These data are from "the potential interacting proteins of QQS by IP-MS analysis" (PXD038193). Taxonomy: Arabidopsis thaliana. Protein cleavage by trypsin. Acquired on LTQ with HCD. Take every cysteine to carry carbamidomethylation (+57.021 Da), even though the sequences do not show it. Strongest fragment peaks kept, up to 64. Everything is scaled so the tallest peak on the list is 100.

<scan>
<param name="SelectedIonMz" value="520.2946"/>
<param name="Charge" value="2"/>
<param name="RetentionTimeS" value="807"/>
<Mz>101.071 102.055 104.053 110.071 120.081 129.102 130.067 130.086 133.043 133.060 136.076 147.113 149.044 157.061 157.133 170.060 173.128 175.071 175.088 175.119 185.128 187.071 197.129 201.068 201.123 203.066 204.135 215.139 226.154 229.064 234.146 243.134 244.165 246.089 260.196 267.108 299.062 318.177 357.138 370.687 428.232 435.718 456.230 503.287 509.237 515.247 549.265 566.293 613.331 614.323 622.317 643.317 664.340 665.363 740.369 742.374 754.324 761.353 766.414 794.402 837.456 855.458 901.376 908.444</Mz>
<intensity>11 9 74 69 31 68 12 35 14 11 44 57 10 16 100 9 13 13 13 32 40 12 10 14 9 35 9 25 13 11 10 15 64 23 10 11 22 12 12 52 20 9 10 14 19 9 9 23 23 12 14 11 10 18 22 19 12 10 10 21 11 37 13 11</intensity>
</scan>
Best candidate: AILEHEISK
Estimated confidence: 0.99
Precursor mass error: +3.5 ppm
Bonds covered: 5 of 8
Protein's organism: Arabidopsis thaliana
Precursor neutral mass: 1038.575 Da
Order not shown by the fragments: A1-I2, H5-I7
Fragment ions:
- 102.055: immonium E
- 110.071: immonium H
- 129.102: y1-H2O
- 130.086: y1-NH3
- 147.113: y1
- 157.133: a2
- 185.128: b2
- 234.146: y2
- 428.232: y7(2+)
- 509.237: LEHE internal
- 613.331: y5
- 742.374: y6
- 855.458: y7